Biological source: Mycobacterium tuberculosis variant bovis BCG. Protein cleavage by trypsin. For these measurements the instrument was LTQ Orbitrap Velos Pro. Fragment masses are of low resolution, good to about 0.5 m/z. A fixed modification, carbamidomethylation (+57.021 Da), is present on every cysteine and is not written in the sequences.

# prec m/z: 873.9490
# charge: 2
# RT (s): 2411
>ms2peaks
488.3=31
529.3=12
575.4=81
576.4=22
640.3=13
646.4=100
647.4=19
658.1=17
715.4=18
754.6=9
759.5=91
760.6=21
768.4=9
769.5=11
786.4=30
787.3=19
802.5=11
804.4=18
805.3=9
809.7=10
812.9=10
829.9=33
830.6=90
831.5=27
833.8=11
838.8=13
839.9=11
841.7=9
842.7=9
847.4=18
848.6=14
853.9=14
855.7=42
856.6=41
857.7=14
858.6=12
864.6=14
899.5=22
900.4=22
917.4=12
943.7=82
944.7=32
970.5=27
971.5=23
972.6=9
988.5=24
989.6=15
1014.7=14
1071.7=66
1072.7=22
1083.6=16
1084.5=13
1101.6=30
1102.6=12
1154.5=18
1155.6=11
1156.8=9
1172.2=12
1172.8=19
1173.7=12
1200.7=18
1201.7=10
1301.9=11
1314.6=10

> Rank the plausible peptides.
ENSDTEGALALASSLLR
ID confidence: very strong

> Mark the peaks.
488.3 y4+; 529.3 b5-H2O+; 575.4 y5+; 576.4 y5+ 13C; 646.4 y6+; 647.4 y6+ 13C; 759.5 y7+; 760.6 y7+ 13C; 786.4 b8-H2O+; 804.4 b8+; 805.3 b8+ 13C; 809.7 y16++; 830.6 y8+; 831.5 y8+ 13C; 899.5 b9-H2O+; 917.4 b9+; 943.7 y9+; 944.7 y9+ 13C; 970.5 b10-H2O+; 988.5 b10+; 989.6 b10+ 13C; 1014.7 y10+; 1071.7 y11+; 1072.7 y11+ 13C; 1083.6 b11-H2O+; 1101.6 b11+; 1102.6 b11+ 13C; 1154.5 b12-H2O+; 1155.6 b12-H2O+ 13C; 1200.7 y12+; 1201.7 y12+ 13C; 1301.9 y13+

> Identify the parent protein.
HTH-type transcriptional regulator (nreC_1, A0A045IP54), residues 567 to 583 (not unique: other genes encoding it, 1).